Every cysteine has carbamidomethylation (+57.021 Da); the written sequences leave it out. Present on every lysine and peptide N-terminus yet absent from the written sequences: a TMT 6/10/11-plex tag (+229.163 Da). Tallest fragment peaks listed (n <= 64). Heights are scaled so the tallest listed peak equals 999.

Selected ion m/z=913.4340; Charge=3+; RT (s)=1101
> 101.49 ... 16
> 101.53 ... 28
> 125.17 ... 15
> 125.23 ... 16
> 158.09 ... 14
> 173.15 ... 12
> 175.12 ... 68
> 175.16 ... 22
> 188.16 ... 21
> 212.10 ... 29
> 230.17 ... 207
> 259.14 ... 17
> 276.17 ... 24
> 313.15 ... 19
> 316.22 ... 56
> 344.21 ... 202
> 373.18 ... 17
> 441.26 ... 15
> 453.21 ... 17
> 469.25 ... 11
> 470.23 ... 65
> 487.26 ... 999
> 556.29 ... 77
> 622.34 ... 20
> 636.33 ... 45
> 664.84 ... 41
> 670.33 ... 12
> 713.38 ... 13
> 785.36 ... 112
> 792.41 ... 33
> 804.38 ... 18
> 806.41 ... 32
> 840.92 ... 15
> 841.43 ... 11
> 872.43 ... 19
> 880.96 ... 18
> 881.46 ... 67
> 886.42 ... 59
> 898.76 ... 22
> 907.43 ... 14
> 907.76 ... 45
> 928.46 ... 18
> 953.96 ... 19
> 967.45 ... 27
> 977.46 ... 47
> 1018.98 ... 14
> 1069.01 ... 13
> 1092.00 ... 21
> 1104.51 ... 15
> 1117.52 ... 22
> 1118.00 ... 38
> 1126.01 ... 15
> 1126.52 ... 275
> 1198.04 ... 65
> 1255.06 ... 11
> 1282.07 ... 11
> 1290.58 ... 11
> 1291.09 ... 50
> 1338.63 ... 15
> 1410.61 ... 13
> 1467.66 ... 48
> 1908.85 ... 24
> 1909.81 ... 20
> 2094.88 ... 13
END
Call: NPDNDEKGPWCYTTDPNTR (99%)
Modified residues: only the fixed ones
Elemental formula: C111[13C]8H178N30[15N]2O40S
Calculated mass: 2737.2808 Da
Matched intensity: 82%
Bond coverage: 15 of 18
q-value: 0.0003
Protein: Plasminogen (PLG, F1NWX6)
Location: 154-172
Neutral mass: 2737.280 Da
Residues whose order the peaks leave open: E6-K7, P16-N17
Annotated peaks:
- y1, 175.12
- y2, 276.17
- y4, 487.26
- y7, 804.38
- y8, 967.45
- y11, 1410.61
- y14^2, 977.46
- y16^2, 1092.00
- y18^2, 1198.04
- b1, 344.21
- b2, 441.26
- b3, 556.29
- b4, 670.33
- b5, 785.36
- b7^2, 636.33
- b8^2, 664.84
- b9^2, 713.38
- b10^2, 806.41
- b11^2, 886.42
- b14^2, 1069.01
- b15^2, 1126.52
- y1-17, 158.09
- y2-17, 259.14
- y3-17, 373.18
- y4-18, 469.25
- y4-17, 470.23
- b15-18^2, 1117.52
- b15-17^2, 1118.00
- a1, 316.22
- p-18^3, 907.43
- p-17^3, 907.76
- int(PN), 212.10
- int(PNT), 313.15
- int(PDNDEK), 928.46
- intact tag, 230.17

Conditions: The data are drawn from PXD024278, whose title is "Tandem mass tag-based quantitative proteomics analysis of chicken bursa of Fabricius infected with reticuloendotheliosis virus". organism=Gallus gallus. Sample details: strain: specific-pathogen-free chicken; material: bursa of Fabricius; fraction: 5. Protein cleavage by trypsin. MS2 spectra: HCD, acquired on Q Exactive Plus.